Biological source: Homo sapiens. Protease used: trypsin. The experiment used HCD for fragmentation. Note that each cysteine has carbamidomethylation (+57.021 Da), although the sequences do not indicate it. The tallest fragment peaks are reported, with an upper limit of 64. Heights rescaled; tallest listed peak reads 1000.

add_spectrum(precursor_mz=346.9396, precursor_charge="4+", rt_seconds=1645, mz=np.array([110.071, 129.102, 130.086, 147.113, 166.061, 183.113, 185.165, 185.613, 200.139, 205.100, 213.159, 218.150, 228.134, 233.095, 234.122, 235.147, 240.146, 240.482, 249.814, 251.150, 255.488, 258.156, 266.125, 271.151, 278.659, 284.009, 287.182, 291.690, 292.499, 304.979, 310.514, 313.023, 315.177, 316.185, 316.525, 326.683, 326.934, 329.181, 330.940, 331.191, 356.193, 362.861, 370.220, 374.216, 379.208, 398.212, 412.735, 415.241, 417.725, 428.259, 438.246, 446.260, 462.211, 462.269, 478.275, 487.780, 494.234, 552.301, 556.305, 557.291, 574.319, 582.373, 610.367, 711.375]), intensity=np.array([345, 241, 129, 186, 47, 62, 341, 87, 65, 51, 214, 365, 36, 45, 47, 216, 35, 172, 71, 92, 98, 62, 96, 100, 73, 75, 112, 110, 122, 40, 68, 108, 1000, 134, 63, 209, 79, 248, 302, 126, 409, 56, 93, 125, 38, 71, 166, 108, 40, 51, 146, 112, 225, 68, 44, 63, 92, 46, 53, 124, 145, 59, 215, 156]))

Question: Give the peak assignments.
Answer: {"147.113": "y1 +K", "218.150": "y2 +A", "446.260": "y4 +VE", "574.319": "y5 +Q", "711.375": "y6 +H", "356.193": "y6 2+", "412.735": "y7 2+ +I", "462.269": "y8 2+ +V", "258.156": "b2 +RT", "315.177": "b3 +G", "462.211": "b4 +M[+15.9949]", "129.102": "y1-H2O", "130.086": "y1-NH3", "200.139": "y2-H2O", "329.181": "y3-H2O", "556.305": "y5-H2O", "557.291": "y5-NH3", "278.659": "y5-H2O 2+", "240.146": "b2-H2O", "398.212": "b4-CH4SO", "610.367": "b6-CH4SO", "287.182": "a3", "330.940": "p-CH4SO 4+", "185.165": "internal-VI-CO", "213.159": "internal-VI", "228.134": "internal-QV", "251.150": "internal-IH", "266.125": "internal-HQ", "379.208": "internal-IHQ", "478.275": "internal-VIHQ", "494.234": "internal-HQVE", "110.071": "immonium H", "331.191": "p-CH4SO 4+ isotope"}

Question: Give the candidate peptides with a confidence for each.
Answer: RTGM[+15.9949]VIHQVEAK (near certain, 99%)

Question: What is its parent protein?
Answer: Spindlin-1 (SPIN1, Q9Y657), residues 228 to 239 (other genes whose proteins hold it: 1).

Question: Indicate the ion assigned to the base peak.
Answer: m/z 315.177 is identified as b3, representing the first 3 residues (RTG), charge 1+.

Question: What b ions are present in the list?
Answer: b2, b3 and b4.